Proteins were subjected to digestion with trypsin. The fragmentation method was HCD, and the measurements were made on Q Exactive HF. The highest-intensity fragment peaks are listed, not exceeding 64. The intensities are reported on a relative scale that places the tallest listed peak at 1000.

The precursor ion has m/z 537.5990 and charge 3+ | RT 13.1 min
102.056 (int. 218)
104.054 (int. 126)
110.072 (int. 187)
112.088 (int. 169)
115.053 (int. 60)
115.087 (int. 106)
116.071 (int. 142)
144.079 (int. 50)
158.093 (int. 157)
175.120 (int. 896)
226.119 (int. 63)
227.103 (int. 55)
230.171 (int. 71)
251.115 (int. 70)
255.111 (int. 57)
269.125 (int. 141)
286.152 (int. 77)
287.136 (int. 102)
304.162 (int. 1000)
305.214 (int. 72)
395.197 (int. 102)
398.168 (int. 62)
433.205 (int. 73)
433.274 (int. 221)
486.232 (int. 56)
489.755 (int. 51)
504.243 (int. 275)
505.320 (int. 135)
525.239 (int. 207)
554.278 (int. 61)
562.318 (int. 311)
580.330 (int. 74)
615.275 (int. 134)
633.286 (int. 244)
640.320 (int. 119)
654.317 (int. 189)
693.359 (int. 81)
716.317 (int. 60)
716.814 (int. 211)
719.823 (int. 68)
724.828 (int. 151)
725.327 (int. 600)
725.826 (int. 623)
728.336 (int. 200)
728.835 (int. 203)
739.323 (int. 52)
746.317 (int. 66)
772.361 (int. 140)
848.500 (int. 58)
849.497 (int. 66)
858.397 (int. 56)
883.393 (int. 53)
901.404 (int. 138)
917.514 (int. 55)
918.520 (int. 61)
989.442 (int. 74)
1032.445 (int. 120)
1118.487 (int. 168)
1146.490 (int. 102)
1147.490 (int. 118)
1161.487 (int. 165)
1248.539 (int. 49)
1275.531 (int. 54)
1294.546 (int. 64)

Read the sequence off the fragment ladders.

With a charge of 3+, the precursor at m/z 537.5990 amounts to 1609.775 Da as a neutral molecule.

For the y series, read from the C-terminus and start from water plus a proton (19.018):
y1 175.120: +156.102 = R
y2 304.162: +129.042 = E
y3 433.205: +129.043 = E
y4 504.243: +71.038 = A
y5 633.286: +129.043 = E
From the last y ion to the intact peptide (MH+): 977.50 = an unresolved gap

b-ion ladder, read starting at the N-terminus, from a single proton (1.007):
b1 433.274: +432.267 = Q with the terminal +304.21
b2 562.318: +129.044 = E
b3 693.359: +131.041 = M

Across the two ladders, b 693.359 to the complement of y 633.286: 285.14 = a gap consistent with E + R, or V + W

Together the steps give (+304.21)-QEM[285.14 Da]EAEER, with each open stretch written as its mass.

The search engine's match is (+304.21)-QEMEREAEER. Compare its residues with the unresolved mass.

ER accounts for the 285.14 gap (calc. 285.144).
The peptide's calculated mass is 1609.769 Da.

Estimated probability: 99%
Fragment annotation: 175.120 y1+ | 304.162 y2+ | 433.205 y3+ | 504.243 y4+ | 633.286 y5+ | 395.197 y6++ | 525.239 y8++ | 433.274 b1+ | 562.318 b2+ | 693.359 b3+ | 489.755 b5++ | 554.278 b6++ | 654.317 b8++ | 158.093 y1-NH3+ | 286.152 y2-H2O+ | 287.136 y2-NH3+ | 486.232 y4-H2O+ | 615.275 y5-H2O+ | 772.361 y6-NH3+ | 901.404 y7-NH3+ | 1032.445 y8-NH3+ | 1161.487 y9-NH3+ | 102.056 imm E | 104.054 imm M | 112.088 imm R-NH3 | 305.214 tag ion